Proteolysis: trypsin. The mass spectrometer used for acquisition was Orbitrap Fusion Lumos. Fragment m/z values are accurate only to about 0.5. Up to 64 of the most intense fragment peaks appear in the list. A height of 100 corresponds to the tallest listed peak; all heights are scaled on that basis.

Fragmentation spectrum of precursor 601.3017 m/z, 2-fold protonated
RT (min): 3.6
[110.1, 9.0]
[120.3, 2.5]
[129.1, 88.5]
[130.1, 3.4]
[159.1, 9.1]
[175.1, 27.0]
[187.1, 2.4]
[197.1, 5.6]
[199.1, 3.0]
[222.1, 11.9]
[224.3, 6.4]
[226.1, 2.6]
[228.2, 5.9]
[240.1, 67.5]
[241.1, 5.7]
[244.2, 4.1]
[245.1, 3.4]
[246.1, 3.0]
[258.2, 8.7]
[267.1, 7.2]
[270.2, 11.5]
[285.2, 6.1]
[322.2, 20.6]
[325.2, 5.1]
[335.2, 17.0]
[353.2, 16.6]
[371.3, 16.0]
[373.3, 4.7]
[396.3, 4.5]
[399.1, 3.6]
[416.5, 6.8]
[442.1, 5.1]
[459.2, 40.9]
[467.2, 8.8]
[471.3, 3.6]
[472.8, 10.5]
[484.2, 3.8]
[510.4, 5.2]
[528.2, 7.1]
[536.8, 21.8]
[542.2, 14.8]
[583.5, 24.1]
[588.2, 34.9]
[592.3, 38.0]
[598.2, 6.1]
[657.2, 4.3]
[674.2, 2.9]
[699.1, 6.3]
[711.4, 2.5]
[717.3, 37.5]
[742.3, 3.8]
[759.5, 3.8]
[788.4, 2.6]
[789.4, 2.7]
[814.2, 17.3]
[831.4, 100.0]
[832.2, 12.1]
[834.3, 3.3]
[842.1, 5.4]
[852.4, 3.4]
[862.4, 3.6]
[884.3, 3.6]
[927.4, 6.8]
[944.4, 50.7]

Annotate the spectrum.
y_1 +R = 175.1, y_2 +F = 322.2, y_3 +H = 459.2, y_4 +E = 588.2, y_5 +E = 717.3, y_6 +N = 831.4, y_7 +L = 944.4, y_7 2+ = 472.8, y_8 2+ +K = 536.8, b_2 +EK = 258.2, b_3 +L = 371.3, y_3-NH3 = 442.1, y_6-NH3 = 814.2, y_7-NH3 = 927.4, b_2-H2O = 240.1, b_3-H2O = 353.2, b_4-H2O = 467.2, b_7-H2O = 862.4, a_7 = 852.4, p-H2O 2+ = 592.3, immonium H = 110.1, y_6 iso1 = 832.2

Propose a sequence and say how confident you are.
EKLNEEHFR
Conf.: 0.99

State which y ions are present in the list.
y1, y2, y3, y4, y5, y6, y7 and y8.

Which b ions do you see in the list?
b2 and b3.

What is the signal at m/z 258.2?
Ion b_2 is the peak at m/z 258.2: the first 2 residues (EK), charge 1+.

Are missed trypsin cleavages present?
Yes; the enzyme missed 1, after K2.